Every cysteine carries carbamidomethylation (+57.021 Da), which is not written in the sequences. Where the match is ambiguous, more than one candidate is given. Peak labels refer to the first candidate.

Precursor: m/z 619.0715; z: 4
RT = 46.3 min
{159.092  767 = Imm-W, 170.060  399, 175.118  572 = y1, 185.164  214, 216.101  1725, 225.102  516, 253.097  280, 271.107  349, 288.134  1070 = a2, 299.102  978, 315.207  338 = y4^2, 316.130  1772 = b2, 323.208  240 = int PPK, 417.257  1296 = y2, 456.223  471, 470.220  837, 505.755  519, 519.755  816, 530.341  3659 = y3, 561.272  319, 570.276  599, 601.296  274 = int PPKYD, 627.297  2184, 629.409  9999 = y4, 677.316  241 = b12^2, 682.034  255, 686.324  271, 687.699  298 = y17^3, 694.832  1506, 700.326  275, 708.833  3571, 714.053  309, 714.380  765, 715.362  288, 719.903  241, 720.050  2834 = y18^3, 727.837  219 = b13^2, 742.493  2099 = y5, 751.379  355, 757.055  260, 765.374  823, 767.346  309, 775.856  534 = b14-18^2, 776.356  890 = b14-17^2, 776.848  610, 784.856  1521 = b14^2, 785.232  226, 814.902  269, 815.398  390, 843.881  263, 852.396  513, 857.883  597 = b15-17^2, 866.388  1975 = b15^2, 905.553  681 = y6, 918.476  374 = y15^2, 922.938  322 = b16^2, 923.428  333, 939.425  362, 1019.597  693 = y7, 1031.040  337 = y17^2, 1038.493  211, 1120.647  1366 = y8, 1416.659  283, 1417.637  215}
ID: WEPPKYDGGSHVTNYIVLK[GG]R
Match probability: 99%
Modified residues: a diglycine remnant of ubiquitin on K19 | Calculated monoisotopic mass: 2472.2550 Da | Intensity explained: 60% | Protein: Titin (Ttn, A2ASS6) | Protein's organism: Mus musculus | Measured neutral mass: 2472.257 Da

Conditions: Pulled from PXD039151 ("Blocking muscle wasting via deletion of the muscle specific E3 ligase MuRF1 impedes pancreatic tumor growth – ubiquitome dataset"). organism=Mus musculus. The sample: material: tibialis anterior muscle (pooled); extract: diGly (K-ε-GG) ubiquitin remnant peptide enrichment. The peptides come from proteins digested with trypsin. Recorded with HCD fragmentation (instrument: Orbitrap Fusion Lumos).